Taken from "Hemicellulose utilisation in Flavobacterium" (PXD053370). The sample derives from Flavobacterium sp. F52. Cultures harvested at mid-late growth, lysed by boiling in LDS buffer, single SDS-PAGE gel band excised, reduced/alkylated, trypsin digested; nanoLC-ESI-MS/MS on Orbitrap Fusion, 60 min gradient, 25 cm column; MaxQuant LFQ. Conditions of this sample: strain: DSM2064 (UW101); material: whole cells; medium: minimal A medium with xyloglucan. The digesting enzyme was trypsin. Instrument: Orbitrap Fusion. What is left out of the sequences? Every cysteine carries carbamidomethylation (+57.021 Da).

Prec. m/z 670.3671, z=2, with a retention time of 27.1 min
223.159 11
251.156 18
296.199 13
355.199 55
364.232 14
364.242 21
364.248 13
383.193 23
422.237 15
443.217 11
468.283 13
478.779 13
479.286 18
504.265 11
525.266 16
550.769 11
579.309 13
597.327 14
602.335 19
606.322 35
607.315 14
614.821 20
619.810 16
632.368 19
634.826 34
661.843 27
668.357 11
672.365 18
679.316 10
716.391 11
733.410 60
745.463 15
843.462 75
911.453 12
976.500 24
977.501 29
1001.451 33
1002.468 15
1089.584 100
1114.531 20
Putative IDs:
1. HILAGDFRPWK | good
Protein: Queuine tRNA-ribosyltransferase (tgt, A0ABY0M4W4) | Precursor neutral mass: 1338.720 Da | Order taken from the database: H1-I2, A4-D6, F7-P9, W10-K11
Peak identities: 733.41: y5; 976.50: y8; 1089.58: y9; 364.23: b3; 607.32: b6; 504.27: b9 2+; 716.39: y5-NH3; 223.16: a2; 661.84: precursor-NH3 2+; 977.50: y8 isotope